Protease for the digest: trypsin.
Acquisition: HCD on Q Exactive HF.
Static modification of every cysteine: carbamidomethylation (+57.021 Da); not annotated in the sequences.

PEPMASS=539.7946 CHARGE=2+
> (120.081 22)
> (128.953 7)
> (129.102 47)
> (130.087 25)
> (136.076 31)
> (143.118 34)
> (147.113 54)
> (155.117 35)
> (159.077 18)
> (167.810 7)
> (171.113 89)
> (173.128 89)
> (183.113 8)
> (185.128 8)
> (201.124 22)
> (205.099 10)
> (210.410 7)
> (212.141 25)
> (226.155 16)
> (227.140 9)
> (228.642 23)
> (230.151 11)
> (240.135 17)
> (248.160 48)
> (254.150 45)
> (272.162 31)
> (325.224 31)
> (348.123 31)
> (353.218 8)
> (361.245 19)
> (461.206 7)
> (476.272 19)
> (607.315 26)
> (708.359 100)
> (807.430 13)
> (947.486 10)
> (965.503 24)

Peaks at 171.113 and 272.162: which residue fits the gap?
Observed 101.049, residue mass 101.048, matched to threonine (T).

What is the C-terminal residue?
Lysine, K.

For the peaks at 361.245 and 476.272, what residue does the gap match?
The gap amounts to 115.027; the matching residue is aspartate (D) at residue mass 115.027.

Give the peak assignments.
129.102 -> y1-H2O, 130.087 -> y1-NH3, 143.118 -> a2, 147.113 -> y1, 159.077 -> internal-GT, 171.113 -> b2, 173.128 -> internal-TV-CO, 183.113 -> internal-TV-H2O, 201.124 -> internal-TV, 230.151 -> y2-H2O, 248.160 -> y2, 254.150 -> b3-H2O, 272.162 -> b3, 348.123 -> internal-TMD, 353.218 -> b4-H2O, 361.245 -> y3, 461.206 -> internal-TMDL, 476.272 -> y4, 607.315 -> y5, 708.359 -> y6, 807.430 -> y7, 947.486 -> y9-H2O, 965.503 -> y9

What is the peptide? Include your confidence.
LGTVTMDLTK
Est. probability: 0.99

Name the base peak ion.
m/z 708.359 = y6; the last 6 residues (TMDLTK), charge 1+.

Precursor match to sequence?
Error +0.6 ppm vs. calculated m/z 539.7943.

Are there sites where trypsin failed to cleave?
Missed sites: 0.

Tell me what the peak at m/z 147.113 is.
The peak at m/z 147.113 comes from y1, that is, the last residue (K), charge 1+.